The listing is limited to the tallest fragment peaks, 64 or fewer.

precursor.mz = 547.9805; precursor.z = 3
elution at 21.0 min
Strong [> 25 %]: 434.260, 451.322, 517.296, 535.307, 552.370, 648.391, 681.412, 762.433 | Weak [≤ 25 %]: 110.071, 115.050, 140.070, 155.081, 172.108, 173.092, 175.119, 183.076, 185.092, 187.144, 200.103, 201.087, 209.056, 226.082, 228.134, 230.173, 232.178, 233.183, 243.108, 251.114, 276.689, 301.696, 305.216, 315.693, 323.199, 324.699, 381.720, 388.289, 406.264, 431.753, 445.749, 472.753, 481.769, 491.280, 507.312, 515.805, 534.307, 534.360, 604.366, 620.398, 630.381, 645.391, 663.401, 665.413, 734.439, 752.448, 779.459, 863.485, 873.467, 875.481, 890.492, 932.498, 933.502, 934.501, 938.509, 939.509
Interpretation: (+304.21)-ETLNQAETK(+304.21) - firm, 99%
Modified residues: a TMTpro tag on the N-terminus and a TMTpro tag on K9; Calculated monoisotopic mass: 1640.9230 Da; Precursor mass error: -2.1 ppm; Intensity explained: 76%; Bond coverage: 8 of 8; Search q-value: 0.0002; Residues whose order the peaks leave open: none
Annotation:
b2: 535.31
b3: 648.39
y2: 552.37
y1: 451.32
b4: 762.43
y3: 681.41
b2-H2O: 517.30
b1: 434.26
y4: 752.45
y3-H2O: 663.40
cleaved tag: 305.22
b3-H2O: 630.38
a3: 620.40
internal-NQ: 243.11
y4-H2O: 734.44
b5: 890.49
a2: 507.31
internal-LN: 228.13
b5-NH3: 873.47
y5-NH3: 863.49
internal-AE: 201.09
a1: 406.26
internal-AE-H2O: 183.08
y2^2+: 276.69
internal-AE-CO: 173.09
y5-H2O^2+: 431.75
y2-H2O: 534.36
internal-QA: 200.10
internal-QA-CO: 172.11

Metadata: Taxon: Homo sapiens. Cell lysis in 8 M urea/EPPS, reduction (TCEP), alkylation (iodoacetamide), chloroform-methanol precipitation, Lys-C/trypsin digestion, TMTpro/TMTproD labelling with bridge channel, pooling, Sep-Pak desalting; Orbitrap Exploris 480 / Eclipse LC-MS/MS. Sample details: material: cells. Proteolysis: trypsin. For these spectra the fragmentation method was HCD.